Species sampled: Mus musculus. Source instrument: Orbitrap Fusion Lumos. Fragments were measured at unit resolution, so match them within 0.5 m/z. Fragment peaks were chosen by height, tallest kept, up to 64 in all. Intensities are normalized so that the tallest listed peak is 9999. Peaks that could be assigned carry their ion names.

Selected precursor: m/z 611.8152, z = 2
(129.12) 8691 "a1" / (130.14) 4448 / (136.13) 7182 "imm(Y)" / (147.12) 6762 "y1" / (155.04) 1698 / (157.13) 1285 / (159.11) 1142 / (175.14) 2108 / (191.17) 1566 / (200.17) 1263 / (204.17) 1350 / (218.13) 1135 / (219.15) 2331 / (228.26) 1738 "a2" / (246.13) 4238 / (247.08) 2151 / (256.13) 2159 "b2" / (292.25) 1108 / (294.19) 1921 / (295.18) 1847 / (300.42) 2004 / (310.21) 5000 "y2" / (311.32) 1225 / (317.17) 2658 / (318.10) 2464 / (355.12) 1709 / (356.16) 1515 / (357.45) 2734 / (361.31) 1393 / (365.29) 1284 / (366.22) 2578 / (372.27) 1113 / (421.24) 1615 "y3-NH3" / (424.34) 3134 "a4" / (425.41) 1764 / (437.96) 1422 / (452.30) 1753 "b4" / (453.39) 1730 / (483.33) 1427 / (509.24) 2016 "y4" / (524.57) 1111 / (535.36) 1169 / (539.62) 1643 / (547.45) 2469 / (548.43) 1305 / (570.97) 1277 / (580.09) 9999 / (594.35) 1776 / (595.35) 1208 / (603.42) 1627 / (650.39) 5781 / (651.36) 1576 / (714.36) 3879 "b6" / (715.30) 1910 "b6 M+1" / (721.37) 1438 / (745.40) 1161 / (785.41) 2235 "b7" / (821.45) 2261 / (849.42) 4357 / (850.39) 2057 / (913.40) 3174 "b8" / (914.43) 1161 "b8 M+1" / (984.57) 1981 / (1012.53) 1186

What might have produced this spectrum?
RVPVM[+15.9949]DAQYK (secure)

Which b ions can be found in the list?
b2, b4, b6, b7 and b8.

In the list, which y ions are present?
y1, y2 and y4.

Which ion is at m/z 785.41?
The ion b7 gives the peak at m/z 785.41; it corresponds to the first 7 residues (RVPVMDA), charge 1+.

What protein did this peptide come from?
Nesprin-1 (Syne1, Q6ZWR6), residues 755 to 764.